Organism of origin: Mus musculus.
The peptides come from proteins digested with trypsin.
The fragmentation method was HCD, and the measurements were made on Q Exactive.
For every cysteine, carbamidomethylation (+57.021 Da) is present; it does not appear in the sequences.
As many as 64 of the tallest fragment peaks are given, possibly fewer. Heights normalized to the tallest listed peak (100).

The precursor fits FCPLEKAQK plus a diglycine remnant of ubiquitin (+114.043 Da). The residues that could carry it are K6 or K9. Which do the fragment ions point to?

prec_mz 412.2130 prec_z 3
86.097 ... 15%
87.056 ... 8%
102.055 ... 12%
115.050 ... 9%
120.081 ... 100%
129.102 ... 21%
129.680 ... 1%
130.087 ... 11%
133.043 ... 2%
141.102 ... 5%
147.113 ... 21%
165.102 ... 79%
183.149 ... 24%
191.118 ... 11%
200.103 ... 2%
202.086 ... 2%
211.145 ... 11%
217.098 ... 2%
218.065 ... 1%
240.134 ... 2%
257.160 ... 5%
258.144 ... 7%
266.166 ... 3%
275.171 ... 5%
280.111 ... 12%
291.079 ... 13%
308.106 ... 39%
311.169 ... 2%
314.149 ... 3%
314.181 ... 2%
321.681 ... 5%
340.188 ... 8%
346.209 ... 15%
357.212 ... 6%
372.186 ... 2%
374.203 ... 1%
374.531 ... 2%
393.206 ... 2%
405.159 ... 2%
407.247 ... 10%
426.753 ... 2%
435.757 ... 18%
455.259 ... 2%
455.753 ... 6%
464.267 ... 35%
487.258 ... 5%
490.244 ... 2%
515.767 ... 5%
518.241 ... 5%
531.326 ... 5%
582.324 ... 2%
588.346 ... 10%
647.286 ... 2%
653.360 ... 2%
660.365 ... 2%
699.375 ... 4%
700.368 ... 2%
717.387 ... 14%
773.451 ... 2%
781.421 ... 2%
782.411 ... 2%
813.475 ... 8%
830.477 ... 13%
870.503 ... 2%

K6 bears the modification, and the peptide is FCPLEK[+114.0429]AQK. Fits K6, not K9: y1 at 147.113, y2 at 275.171 and y3 at 346.209.

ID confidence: very high
Fragment ions:
mz,ion
147.11,y1
275.17,y2
346.21,y3
588.35,y4
717.39,y5
830.48,y6
464.27,y7^2+
308.11,b2
405.16,b3
518.24,b4
647.29,b5
129.10,y1-H2O
130.09,y1-NH3
257.16,y2-H2O
258.14,y2-NH3
699.38,y5-H2O
700.37,y5-NH3
455.26,y7-H2O^2+
455.75,y7-NH3^2+
280.11,a2
183.15,int. PL-CO
200.10,int. AQ
211.15,int. PL
314.18,int. K[+114.0429]A
340.19,int. PLE
372.19,int. EK[+114.0429]
582.32,int. PLEK[+114.0429]
653.36,int. PLEK[+114.0429]A
781.42,int. PLEK[+114.0429]AQ
86.10,imm L/I
102.06,imm E
120.08,imm F
133.04,imm C(cam)